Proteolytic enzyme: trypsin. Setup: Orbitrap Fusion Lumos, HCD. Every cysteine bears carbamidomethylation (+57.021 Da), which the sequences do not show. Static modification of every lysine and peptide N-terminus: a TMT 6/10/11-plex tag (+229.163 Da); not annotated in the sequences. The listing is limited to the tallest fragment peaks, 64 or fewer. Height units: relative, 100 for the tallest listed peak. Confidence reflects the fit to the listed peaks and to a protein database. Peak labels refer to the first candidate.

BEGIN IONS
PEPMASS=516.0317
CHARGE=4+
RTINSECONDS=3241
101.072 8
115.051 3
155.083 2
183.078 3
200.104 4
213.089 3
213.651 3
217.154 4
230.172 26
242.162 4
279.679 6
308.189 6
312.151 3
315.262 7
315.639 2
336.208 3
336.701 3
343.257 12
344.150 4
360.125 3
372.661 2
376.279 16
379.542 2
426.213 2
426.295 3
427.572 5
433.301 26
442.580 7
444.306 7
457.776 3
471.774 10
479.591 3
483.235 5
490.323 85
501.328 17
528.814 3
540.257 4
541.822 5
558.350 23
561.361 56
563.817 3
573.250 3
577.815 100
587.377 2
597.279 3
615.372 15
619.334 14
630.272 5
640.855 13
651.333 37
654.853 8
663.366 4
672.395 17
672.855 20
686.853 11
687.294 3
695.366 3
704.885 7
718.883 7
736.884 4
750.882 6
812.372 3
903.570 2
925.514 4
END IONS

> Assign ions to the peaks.
y(1) +K 376.279
y(2) +G 433.301
y(2)++ 217.154
y(3) +G 490.323
y(4) +A 561.361
y(12)++ 695.366
b(1) +I 343.257
b(2) +T 444.306
b(3) +G 501.328
b(4) +G 558.350
b(5) +G 615.372
b(6) +G 672.395
b(9)++ +GGR 471.774
b(11)++ +PD 577.815
b(12)++ +M[+15.9949] 651.333
b(13)++ +A 686.853
b(14)++ +Q 750.882
y(5)-NH3++ 336.701
y(12)-CH4SO++ 663.366
b(2)-H2O 426.295
b(9)-NH3 925.514
a(1) 315.262
a(5) 587.377
int. GG 115.051
int. AQ 200.104
int. PD 213.089
int. PDM[+15.9949] 360.125
int. GRPD 426.213
Imm-Q 101.072
intact tag 230.172

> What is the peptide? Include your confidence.
1) ITGGGGGGRPDM[+15.9949]AQAGGK | near certain, 99%

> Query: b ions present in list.
b1, b2, b3, b4, b5, b6, b9, b11, b12, b13 and b14.

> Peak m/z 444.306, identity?
That's b(2) at m/z 444.306, in other words the first 2 residues (IT), charge 1+.

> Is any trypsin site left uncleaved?
No site was missed.